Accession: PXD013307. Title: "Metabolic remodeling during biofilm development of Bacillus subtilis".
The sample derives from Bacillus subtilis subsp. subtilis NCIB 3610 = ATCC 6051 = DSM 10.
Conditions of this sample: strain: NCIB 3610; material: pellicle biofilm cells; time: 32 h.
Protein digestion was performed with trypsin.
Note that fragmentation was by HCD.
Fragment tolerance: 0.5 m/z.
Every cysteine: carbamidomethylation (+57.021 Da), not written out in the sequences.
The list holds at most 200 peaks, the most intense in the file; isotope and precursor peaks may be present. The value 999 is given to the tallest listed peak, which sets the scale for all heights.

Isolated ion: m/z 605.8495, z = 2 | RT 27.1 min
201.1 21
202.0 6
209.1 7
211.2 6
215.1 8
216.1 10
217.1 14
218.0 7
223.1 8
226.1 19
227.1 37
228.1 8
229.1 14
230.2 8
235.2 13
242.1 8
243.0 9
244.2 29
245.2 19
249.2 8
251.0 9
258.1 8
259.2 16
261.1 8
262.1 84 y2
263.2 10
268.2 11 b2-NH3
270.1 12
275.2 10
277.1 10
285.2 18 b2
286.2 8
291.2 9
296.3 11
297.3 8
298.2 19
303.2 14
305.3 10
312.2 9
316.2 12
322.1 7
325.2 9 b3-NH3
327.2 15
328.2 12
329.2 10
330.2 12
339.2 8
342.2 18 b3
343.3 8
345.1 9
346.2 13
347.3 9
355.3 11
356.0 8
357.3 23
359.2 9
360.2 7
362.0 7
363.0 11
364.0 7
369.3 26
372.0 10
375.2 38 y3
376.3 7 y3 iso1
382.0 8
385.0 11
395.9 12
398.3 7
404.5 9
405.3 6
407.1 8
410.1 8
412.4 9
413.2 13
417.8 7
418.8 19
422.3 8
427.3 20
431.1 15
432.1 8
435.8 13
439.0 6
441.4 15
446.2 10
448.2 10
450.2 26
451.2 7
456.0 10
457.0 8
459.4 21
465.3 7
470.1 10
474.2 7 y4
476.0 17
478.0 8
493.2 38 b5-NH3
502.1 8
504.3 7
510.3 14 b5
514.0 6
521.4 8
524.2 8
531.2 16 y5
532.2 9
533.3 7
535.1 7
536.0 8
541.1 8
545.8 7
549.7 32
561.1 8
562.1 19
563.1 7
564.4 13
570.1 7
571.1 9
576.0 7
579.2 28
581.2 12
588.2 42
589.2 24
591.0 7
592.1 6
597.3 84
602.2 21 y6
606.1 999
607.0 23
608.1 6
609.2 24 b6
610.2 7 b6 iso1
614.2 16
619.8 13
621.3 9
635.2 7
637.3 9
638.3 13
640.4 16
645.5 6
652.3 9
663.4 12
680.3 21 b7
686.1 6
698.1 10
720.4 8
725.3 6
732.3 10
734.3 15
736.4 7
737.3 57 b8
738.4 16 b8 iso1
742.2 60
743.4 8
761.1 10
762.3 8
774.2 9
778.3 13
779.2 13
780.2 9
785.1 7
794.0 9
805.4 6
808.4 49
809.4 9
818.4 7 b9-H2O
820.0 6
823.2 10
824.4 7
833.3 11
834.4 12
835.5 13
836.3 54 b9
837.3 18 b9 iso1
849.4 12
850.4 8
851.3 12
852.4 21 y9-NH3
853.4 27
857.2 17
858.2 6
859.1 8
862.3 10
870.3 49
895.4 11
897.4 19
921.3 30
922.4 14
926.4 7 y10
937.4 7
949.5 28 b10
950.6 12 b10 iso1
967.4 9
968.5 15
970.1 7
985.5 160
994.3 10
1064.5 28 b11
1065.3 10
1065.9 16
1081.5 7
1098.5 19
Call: QRGPAVAGVLDK
How sure: 99%
Share of listed intensity explained: 15%
Protein match: Toxin YwqJ (ywqJ, P96722)
Position in protein: 478-489
Residues whose order the peaks leave open: Q1-R2, P4-A5